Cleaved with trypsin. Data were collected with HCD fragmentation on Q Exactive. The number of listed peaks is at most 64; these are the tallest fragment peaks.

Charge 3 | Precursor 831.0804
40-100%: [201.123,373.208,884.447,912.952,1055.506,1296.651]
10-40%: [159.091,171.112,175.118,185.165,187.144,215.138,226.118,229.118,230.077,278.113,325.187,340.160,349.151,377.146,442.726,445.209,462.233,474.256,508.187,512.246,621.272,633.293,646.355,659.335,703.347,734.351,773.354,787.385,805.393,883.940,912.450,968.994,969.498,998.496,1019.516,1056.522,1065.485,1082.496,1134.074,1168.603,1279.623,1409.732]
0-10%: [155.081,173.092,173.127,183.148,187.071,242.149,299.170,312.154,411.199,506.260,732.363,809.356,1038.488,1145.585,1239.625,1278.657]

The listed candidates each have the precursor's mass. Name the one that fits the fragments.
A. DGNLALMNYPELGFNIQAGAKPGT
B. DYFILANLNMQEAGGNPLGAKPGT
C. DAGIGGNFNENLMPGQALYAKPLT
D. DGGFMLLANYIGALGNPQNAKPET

Choose D, DGGFMLLANYIGALGNPQNAKPET. How many b and y ions does each candidate match? 0 for A, 2 for B, 1 for C and 18 for D.

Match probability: 0.99
Ion assignments:
171.11 internal IG
226.12 internal PQ
229.12 y4-NH3 2+
230.08 b3
242.15 internal IGA
278.11 internal NY
299.17 internal LAN
340.16 internal NPQ
349.15 a4
377.15 b4
411.20 internal PQNA
442.73 y8 2+
462.23 internal LANY
474.26 y4
508.19 b5
621.27 b6
659.34 y6
734.35 b7
787.39 y7
805.39 b8
884.45 y8
998.50 y9
1038.49 y10-NH3
1055.51 y10
1065.49 b10-NH3
1082.50 b10
1168.60 y11
1239.63 y12
1278.66 y13-H2O
1279.62 y13-NH3
1296.65 y13
1409.73 y14